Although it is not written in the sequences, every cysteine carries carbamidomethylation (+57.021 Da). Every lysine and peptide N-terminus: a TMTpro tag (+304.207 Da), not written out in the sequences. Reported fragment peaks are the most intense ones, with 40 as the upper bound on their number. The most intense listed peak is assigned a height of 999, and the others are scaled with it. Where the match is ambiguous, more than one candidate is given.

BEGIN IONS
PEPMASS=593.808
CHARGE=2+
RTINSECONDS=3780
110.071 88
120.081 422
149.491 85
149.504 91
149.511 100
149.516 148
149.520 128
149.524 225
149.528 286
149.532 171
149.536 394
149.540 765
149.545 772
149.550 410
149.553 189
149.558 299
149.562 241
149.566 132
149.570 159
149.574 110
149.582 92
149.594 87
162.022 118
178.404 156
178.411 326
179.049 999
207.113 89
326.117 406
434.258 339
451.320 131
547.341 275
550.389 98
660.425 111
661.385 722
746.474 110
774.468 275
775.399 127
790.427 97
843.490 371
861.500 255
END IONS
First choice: ELNLSFC (confidence 99%)
Mods: only the fixed ones
Theoretical neutral mass: 1185.6025 Da
Explained intensity: 40%
From protein: Ran GTPase-activating protein 1 (RANGAP1, P46060)
Order taken from the database: none
Ion assignments: 120.08 imm(F) | 179.05 y1 | 326.12 y2 | 434.26 b1 | 547.34 b2 | 661.39 b3 | 746.47 a4 | 774.47 b4 | 843.49 b5-H2O | 861.50 b5

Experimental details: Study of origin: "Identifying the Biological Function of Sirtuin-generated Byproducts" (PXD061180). The sample derives from Homo sapiens. Sample details: strain: HCT116; material: cell lysate; extract: soluble fraction after 48-58 °C heat gradient; multiplexed treatments: water control, O-acetyl-ADP-ribose, ADP-ribose, nicotinamide, NAD, AMP (1 mM each). enzyme=trypsin. The instrument was Orbitrap Fusion Lumos, and the fragmentation method was HCD.